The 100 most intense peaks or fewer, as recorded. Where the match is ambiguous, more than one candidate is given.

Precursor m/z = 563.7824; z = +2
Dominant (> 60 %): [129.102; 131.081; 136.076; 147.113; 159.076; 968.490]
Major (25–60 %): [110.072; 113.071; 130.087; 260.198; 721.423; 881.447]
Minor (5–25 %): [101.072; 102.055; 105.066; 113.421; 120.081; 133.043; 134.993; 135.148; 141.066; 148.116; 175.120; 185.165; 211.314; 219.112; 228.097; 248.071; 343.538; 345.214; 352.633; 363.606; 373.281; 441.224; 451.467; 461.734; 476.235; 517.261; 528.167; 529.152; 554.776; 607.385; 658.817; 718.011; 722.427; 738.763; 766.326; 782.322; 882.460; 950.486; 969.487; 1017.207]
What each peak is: 147.113 y1 +K, 260.198 y2 +L, 373.281 y3 +L, 607.385 y5 +SF, 721.423 y6 +N, 881.447 y7 +C(+57.02), 441.224 y7^2, 968.490 y8 +S, 159.076 b2 +GT, 129.102 y1-18, 130.087 y1-17, 950.486 y8-18, 476.235 y8-17^2, 141.066 b2-18, 228.097 b3-18, 131.081 a2, 554.776 parent-18^2, 248.071 int(SC(+57.02)), 120.081 immonium F, 133.043 immonium C(cam), 148.116 y1 isotope, 722.427 y6 isotope, 969.487 y8 isotope
Interpretation: GTSC(+57.02)NSFLLK
Match confidence: high
PTMs: carbamidomethylation on C4 | Monoisotopic mass: 1125.5488 Da | Mass error: +1.2 ppm | Protein's organism: Mus musculus | Observed mass: 1125.550 Da | Residues whose order the peaks leave open: G1-T2, S6-F7

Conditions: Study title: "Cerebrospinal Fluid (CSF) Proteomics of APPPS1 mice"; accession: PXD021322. The sample derives from Mus musculus. 5 µL CSF denatured in urea/thiourea, reduced with DTT, alkylated with IAA, digested with LysC and trypsin, desalted on C18 StageTips; label-free 270 min nanoLC on 50 cm PepMap C18, Q Exactive top-10 DDA, two technical replicates. The sample: material: cerebrospinal fluid; time: adult. Enzyme: trypsin. The mass spectrometer used was Q Exactive, with HCD as the fragmentation method.